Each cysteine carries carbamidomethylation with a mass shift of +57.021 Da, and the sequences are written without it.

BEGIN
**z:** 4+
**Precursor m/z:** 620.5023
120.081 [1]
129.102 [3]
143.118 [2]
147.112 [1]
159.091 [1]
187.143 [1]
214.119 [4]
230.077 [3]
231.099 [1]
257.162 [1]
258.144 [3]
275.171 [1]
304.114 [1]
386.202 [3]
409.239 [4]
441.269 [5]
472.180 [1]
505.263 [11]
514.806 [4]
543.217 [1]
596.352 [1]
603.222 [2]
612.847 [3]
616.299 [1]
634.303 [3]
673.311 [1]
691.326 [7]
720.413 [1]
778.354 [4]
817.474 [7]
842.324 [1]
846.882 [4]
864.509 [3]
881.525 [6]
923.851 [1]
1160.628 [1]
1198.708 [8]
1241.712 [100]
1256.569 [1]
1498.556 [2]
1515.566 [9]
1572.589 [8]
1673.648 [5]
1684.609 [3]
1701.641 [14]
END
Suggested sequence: DNLTLWTSDMQGDGESGETEQK and a calcium ion in place of two protons (+37.947 Da), position not fixed by the fragments, probability 40%
Ions assigned: 147.112 (y1), 275.171 (y2), 505.263 (y4), 634.303 (y5), 691.326 (y6), 778.354 (y7), 230.077 (b2), 1515.566 (b13), 1572.589 (b14), 1701.641 (b15), 129.102 (y1-H2O), 257.162 (y2-H2O), 258.144 (y2-NH3), 386.202 (y3-H2O), 616.299 (y5-H2O), 673.311 (y6-H2O), 1498.556 (b13-NH3), 1684.609 (b15-NH3), 1673.648 (a15), 159.091 (imm(W))

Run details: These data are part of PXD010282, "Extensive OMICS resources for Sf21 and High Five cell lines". Species in the dataset: Spodoptera frugiperda and Trichoplusia ni. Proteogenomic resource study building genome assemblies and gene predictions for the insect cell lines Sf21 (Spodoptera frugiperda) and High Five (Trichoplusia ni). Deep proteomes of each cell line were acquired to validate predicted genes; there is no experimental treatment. The sample: strain: High Five; material: cells; extract: tryptic peptides, high pH reversed-phase prefractionated; method: MaxQuant Andromeda peak list, HCD FTMS. Digestion protease: trypsin. Fragment peaks have been charge-reduced to 1+ wherever their charge could be determined.